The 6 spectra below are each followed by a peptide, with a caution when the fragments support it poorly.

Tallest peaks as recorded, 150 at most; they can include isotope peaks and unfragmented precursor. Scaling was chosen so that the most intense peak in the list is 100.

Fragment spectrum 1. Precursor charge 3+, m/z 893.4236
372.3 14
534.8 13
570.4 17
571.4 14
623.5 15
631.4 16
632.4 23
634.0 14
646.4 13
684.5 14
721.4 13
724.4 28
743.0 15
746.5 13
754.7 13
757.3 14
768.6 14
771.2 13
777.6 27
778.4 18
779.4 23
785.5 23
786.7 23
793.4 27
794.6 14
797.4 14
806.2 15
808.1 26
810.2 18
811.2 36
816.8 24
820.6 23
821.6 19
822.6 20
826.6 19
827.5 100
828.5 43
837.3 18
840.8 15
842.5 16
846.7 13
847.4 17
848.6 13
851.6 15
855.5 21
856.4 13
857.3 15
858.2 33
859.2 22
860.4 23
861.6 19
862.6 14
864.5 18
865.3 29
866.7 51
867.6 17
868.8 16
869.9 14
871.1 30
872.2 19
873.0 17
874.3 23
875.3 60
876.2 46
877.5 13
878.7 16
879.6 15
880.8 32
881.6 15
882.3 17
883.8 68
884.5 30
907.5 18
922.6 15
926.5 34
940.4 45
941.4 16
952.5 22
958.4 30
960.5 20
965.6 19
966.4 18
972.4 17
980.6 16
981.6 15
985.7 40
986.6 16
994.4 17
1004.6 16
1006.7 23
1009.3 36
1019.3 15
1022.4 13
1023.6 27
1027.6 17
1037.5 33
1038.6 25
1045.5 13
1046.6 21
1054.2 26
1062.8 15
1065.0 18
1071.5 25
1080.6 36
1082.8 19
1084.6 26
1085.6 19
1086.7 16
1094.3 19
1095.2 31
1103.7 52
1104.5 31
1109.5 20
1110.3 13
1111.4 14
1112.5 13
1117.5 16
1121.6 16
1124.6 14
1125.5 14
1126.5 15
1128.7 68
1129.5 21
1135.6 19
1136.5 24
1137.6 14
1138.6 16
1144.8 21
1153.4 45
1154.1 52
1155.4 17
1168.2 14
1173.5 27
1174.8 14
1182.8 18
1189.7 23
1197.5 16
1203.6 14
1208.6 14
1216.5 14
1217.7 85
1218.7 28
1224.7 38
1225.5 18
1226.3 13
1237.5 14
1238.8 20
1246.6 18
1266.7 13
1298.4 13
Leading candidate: unknown
Observed mass: 2677.249 Da

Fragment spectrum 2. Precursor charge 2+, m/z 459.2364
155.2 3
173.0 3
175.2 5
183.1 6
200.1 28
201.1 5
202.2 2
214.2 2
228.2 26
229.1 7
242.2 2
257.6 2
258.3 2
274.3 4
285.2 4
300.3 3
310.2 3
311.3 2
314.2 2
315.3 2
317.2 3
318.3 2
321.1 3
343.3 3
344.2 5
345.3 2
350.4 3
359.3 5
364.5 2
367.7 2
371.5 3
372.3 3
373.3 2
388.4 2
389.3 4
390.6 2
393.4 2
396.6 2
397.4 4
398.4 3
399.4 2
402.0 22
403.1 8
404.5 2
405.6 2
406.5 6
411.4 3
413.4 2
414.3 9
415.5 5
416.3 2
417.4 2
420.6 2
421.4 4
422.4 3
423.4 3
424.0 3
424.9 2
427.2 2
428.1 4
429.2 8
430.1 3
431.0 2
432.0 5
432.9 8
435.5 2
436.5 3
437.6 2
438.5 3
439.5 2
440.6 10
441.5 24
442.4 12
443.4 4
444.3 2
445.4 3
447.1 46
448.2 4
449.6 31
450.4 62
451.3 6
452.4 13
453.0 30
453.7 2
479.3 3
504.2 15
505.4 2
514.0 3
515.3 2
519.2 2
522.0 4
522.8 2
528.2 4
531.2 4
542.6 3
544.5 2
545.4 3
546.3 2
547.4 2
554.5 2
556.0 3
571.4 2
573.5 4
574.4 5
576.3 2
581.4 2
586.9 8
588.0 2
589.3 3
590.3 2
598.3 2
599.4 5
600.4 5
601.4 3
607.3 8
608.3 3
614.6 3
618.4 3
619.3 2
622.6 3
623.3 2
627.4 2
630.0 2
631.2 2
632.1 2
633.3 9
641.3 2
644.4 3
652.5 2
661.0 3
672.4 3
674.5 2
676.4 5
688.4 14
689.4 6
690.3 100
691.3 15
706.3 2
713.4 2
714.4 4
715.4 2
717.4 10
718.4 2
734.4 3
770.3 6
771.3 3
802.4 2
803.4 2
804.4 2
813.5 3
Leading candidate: NLGETEVR
P(correct): 0.90
Mods: none
Molecular formula: C37H64N12O15
Precursor error: -3.4 ppm
Cleavages seen: 6 of 7
Observed mass: 916.458 Da
Residues the ladder does not order: N1-L2
Assigned peaks: y1 at 175.2, a2 at 200.1, b2 at 228.2, y2 at 274.3, b3 at 285.2, b4 at 414.3, prec-H2O 2+ at 450.4, y4 at 504.2, y4 M+1 at 505.4, b5 at 515.3, y5 at 633.3, y6 at 690.3, y6 M+1 at 691.3

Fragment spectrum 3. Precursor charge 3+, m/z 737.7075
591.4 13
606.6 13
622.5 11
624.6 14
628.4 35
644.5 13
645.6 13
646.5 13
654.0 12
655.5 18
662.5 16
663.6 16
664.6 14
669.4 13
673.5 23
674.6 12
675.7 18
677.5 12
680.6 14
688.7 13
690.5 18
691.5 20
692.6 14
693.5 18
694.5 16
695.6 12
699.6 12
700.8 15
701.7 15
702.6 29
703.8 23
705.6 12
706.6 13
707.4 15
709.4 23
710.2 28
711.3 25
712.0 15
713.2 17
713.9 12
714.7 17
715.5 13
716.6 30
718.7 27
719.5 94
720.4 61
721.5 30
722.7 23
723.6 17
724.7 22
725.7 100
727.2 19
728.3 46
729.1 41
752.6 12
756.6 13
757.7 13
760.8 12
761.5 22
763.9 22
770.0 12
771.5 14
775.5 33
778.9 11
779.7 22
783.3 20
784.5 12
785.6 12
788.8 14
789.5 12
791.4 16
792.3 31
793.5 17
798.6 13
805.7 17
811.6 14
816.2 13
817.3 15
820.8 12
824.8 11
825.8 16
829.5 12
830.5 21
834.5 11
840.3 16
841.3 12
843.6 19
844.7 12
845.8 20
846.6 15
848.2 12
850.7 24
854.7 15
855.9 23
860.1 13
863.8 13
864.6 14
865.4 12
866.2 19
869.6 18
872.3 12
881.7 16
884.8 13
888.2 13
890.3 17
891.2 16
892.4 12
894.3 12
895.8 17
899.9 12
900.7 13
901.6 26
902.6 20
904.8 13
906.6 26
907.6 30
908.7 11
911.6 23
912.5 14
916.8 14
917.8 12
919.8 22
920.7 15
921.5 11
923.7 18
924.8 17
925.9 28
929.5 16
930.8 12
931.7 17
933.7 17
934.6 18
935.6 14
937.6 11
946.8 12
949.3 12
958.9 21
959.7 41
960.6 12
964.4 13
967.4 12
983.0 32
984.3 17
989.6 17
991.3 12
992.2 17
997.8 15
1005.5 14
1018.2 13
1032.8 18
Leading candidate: unknown
Observed mass: 2210.101 Da

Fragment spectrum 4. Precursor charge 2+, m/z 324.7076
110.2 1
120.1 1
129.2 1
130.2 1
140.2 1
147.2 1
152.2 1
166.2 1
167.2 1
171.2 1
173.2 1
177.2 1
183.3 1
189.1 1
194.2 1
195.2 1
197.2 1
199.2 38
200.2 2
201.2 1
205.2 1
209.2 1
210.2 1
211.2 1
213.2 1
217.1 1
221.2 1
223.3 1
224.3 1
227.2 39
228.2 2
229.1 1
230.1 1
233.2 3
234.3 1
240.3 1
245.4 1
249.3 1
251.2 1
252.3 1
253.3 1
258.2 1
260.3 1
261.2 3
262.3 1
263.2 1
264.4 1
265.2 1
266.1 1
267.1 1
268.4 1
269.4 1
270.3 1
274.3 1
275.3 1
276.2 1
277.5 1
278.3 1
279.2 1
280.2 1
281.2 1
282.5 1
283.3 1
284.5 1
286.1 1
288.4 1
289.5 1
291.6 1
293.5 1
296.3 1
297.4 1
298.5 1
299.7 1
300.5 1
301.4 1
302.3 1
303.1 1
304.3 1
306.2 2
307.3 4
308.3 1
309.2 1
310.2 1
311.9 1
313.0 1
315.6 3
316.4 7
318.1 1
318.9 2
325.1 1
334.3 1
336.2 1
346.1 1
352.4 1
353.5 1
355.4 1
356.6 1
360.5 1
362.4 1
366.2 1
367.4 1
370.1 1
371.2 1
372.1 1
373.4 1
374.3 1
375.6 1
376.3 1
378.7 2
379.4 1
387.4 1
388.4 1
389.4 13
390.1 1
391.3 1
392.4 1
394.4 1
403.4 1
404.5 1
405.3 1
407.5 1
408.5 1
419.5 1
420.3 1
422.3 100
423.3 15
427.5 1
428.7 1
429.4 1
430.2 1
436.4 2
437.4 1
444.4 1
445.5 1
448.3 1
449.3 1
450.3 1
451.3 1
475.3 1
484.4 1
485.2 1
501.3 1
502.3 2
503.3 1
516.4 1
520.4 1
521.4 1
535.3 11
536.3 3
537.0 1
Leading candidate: unknown
Observed mass: 647.401 Da

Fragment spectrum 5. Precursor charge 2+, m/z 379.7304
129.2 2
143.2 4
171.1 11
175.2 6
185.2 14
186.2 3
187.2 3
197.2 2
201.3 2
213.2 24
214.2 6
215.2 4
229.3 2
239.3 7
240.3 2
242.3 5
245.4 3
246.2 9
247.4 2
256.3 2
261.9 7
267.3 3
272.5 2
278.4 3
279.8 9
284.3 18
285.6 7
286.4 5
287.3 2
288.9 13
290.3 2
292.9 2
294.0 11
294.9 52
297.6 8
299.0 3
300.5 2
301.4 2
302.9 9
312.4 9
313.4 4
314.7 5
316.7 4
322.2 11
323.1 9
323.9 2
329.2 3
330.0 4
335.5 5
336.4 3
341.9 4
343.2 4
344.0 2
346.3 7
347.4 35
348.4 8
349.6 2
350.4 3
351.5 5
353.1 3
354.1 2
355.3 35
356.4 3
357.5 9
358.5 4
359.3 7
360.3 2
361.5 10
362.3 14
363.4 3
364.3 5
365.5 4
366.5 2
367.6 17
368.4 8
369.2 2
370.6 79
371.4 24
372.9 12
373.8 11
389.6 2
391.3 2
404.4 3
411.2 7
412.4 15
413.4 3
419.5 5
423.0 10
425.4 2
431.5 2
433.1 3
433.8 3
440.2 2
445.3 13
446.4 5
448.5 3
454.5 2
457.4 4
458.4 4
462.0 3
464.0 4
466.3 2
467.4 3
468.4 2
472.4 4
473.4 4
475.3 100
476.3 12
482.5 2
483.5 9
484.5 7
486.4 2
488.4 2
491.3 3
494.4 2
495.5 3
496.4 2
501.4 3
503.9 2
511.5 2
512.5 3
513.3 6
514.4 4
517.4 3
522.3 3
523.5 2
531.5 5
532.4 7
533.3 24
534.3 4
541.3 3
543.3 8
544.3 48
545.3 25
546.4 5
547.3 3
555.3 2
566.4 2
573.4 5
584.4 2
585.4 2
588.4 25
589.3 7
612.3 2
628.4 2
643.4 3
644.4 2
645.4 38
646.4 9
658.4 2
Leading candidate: LGIQTAR
P(correct): 0.85
Mods: none
Molecular formula: C32H59N11O10
Precursor error: +2.1 ppm
Cleavages seen: 6 of 6
Observed mass: 757.446 Da
Residues the ladder does not order: none
Assigned peaks: a2 at 143.2, b2 at 171.1, y1 at 175.2, y2 at 246.2, a3 at 256.3, b3 at 284.3, y5 2+ at 294.9, y3 at 347.4, prec-H2O 2+ at 370.6, b4 at 412.4, b4 M+1 at 413.4, y4 at 475.3, y4 M+1 at 476.3, b5 at 513.3, b6-H2O at 566.4, b6 at 584.4, y5 at 588.4, y5 M+1 at 589.3, y6 at 645.4, y6 M+1 at 646.4

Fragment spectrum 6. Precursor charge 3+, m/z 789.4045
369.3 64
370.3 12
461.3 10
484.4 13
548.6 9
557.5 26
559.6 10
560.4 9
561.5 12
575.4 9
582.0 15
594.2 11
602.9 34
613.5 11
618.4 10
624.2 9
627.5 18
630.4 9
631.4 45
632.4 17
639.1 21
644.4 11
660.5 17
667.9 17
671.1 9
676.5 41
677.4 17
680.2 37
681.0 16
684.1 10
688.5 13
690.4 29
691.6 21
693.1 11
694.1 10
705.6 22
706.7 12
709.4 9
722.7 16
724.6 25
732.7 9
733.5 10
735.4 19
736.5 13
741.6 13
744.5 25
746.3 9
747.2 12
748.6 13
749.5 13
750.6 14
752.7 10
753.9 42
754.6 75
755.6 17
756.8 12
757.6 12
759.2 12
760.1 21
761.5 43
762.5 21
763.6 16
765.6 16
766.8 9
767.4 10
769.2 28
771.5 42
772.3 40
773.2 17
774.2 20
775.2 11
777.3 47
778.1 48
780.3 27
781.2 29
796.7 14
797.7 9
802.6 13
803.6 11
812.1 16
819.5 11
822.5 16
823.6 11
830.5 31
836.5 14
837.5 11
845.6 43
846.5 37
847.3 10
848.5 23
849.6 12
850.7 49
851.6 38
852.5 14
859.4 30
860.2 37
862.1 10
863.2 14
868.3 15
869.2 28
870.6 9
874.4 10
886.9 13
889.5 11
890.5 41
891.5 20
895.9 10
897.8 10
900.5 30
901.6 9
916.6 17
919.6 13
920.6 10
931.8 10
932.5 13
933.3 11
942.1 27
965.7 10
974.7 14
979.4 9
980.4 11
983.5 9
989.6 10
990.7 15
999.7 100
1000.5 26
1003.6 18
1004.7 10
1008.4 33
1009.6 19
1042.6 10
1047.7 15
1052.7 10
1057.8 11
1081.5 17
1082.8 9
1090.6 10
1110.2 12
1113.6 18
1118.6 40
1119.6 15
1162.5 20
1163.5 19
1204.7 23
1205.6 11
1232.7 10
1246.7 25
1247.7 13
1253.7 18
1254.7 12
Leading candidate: EHGLQGIIAQDPVYTIFDPPR
P(correct): 0.90
Mods: none
Molecular formula: C108H164N28O32
Precursor error: -6.3 ppm
Cleavages seen: 13 of 20
Protein match: Constitutive coactivator of PPAR-gamma-like protein 1-like protein (CGI_10003331, K1PD57)
Observed mass: 2365.192 Da
Residues the ladder does not order: E1-L4, Q5-I7, P19-R21
Assigned peaks: y3 at 369.3, y3 M+1 at 370.3, y4 at 484.4, b11 2+ at 582.0, y10 2+ at 602.9, b12 2+ at 630.4, y5 at 631.4, y5 M+1 at 632.4, y11 2+ at 660.5, b13 2+ at 680.2, y12 2+ at 724.6, b7 at 735.4, y6 at 744.5, y13 2+ at 760.1, b14 2+ at 761.5, b15 2+ at 812.1, b8-H2O at 830.5, y7 at 845.6, b8 at 848.5, b8 M+1 at 849.6, b9 at 919.6, b17 2+ at 942.1, y17 2+ at 965.7, b18 2+ at 999.7, y8 at 1008.4, b10 at 1047.7, y10 at 1204.7, y10 M+1 at 1205.6

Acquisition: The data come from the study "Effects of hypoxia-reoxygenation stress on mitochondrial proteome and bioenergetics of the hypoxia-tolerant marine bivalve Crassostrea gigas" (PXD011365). Biological source: Magallana gigas. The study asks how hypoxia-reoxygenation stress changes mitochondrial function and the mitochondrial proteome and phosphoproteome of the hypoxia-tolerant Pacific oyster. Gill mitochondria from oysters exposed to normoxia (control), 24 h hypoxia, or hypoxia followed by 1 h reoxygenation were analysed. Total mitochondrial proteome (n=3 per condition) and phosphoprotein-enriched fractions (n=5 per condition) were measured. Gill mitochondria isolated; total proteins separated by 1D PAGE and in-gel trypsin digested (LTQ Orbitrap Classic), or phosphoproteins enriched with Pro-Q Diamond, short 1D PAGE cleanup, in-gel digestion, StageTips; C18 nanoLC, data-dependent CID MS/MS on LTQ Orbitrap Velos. Proteolytic enzyme: trypsin. Low-resolution MS/MS; allow 0.5 m/z on fragment masses.